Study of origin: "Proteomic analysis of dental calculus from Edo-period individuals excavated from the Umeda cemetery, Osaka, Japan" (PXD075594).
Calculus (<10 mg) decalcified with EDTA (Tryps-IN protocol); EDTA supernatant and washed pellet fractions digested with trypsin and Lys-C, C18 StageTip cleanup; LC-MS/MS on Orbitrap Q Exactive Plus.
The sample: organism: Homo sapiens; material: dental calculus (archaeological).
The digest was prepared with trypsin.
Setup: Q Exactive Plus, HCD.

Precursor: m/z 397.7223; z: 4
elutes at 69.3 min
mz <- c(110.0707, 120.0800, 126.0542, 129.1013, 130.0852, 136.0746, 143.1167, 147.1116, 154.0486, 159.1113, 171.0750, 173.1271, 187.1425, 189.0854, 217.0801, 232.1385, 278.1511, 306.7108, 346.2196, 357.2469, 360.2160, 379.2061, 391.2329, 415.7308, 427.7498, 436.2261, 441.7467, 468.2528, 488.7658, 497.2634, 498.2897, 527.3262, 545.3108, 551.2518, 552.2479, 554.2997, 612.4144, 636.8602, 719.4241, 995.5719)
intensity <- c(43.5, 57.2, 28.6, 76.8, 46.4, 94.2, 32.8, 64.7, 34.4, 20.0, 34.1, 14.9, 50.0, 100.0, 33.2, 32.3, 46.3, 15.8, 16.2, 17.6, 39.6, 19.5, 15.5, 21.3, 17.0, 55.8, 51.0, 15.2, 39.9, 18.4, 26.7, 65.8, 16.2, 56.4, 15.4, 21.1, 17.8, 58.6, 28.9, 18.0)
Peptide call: VSEGIVRGVHYLMK
Confidence: high
Molecular formula: C71H118N20O19S
Mass error: -0.1 ppm
Explained intensity: 33%
Bonds covered: 5 of 13
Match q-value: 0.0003
Observed mass: 1586.860 Da
Residues whose order the peaks leave open: V1-E3, G4-H10
Fragment ions:
m/z 110.0707: immonium H
m/z 129.1013: y1-H2O
m/z 130.0852: y1-NH3
m/z 136.0746: immonium Y
m/z 147.1116: y1
m/z 159.1113: a2
m/z 278.1511: y2
m/z 391.2329: y3
m/z 554.2997: y4
m/z 636.8602: y11²⁺